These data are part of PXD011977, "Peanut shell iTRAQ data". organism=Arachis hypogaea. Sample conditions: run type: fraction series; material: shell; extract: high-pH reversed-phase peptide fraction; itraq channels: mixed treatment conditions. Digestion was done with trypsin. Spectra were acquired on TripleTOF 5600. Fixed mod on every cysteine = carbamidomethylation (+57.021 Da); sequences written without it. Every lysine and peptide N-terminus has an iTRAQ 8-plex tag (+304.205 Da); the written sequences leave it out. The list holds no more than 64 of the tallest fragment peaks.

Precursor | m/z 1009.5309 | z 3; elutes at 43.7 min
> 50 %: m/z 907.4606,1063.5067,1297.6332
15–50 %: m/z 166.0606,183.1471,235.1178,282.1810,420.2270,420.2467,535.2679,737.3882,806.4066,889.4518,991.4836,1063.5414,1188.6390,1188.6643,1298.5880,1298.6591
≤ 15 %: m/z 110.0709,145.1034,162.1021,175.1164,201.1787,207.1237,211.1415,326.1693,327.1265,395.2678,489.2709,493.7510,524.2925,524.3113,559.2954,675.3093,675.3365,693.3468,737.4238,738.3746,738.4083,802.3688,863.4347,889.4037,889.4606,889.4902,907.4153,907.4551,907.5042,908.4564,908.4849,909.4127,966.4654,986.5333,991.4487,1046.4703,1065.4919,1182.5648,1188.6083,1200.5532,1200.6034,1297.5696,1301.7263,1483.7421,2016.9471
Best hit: N(deam)DGTLTPLAIELSVPHPGGDTFGAVSR
Estimated probability: 0.99
Mods: deamidation on N1
Matched intensity: 57%
Cleavages seen: 15 of 26
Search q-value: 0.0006
Neutral mass: 3025.571 Da
Annotated peaks: 110.07 -> immonium H, 175.12 -> y1+, 207.12 -> internal-PH-CO, 235.12 -> internal-PH, 282.18 -> internal-PLA, 395.27 -> internal-PLAI, 420.25 -> b1+, 489.27 -> y5+, 524.31 -> internal-PLAIE, 535.27 -> b2+, 675.34 -> b4-H2O+, 693.35 -> b4+, 737.39 -> y7+, 806.41 -> b5+, 863.43 -> y17++, 889.46 -> b6-H2O+, 907.46 -> b6+, 908.46 -> b6+ isotope, 966.47 -> y10+, 1046.47 -> y11-NH3+, 1063.51 -> y11+, 1182.56 -> y12-H2O+, 1188.64 -> b9+, 1200.55 -> y12+, 1297.63 -> y13+, 1301.73 -> b10+, 1483.74 -> y15+